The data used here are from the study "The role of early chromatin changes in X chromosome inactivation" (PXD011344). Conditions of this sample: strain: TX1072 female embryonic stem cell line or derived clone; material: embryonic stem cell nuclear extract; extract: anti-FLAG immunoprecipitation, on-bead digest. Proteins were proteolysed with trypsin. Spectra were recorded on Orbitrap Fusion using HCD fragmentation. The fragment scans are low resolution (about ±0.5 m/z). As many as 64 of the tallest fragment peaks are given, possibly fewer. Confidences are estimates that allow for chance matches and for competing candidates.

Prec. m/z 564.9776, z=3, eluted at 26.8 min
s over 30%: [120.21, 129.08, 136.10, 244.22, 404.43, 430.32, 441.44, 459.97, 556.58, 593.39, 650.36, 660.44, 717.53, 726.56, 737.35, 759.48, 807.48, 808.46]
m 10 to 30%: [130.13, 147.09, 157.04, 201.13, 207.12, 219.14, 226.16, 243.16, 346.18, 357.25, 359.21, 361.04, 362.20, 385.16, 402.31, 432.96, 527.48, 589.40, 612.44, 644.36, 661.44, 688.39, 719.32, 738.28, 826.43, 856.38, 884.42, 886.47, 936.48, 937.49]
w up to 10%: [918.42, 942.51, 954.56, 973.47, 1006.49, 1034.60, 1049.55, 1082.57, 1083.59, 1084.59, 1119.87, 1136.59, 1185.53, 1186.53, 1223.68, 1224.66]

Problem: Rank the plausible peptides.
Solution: LKDISSLEFAENKAK, 0.99

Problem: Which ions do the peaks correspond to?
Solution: 120.21 F immonium, 129.08 y1-H2O, 147.09 y1, 201.13 y2-NH3, 346.18 y3, 357.25 b3, 404.43 y7(2+), 527.48 y14(3+), 589.40 y5, 612.44 y11(2+), 644.36 b6, 660.44 y6, 726.56 y13(2+), 807.48 y7, 808.46 y7 isotope, 886.47 b8, 918.42 y8-H2O, 936.48 y8, 937.49 y8 isotope, 1049.55 y9, 1136.59 y10, 1223.68 y11, 1224.66 y11 isotope

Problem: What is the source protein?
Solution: Unconventional myosin-IXa (Myo9a, Q8C170), residues 2257 to 2271.

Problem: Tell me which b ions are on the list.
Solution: b3, b6 and b8.